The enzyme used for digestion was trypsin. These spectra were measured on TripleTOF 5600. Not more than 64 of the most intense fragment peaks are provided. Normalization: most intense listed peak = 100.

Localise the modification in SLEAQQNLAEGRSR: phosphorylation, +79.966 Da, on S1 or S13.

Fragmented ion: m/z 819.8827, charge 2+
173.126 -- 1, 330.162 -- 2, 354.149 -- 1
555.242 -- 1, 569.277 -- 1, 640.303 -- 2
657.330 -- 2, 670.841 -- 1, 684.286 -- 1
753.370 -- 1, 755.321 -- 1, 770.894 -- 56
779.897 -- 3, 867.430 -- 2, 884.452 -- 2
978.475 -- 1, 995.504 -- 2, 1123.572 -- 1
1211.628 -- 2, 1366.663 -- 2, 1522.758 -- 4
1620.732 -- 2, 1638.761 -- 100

The modification sits at S13, so the peptide is SLEAQQNLAEGRS[+79.9663]R. The ions y4 at 555.242, y6 at 755.321 and b8 at 884.452 fit S13 and not S1.

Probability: 0.99
Peaks accounted for: {"y4": 555.242, "y5": 684.286, "y6": 755.321, "b6": 657.330, "b8": 884.452, "y11-H3PO4": 1211.628, "y12-H3PO4(2+)": 670.841, "b6-NH3": 640.303, "b8-NH3": 867.430, "b13-H3PO4": 1366.663, "a2": 173.126, "p-H3PO4(2+)": 770.894, "p": 1638.761}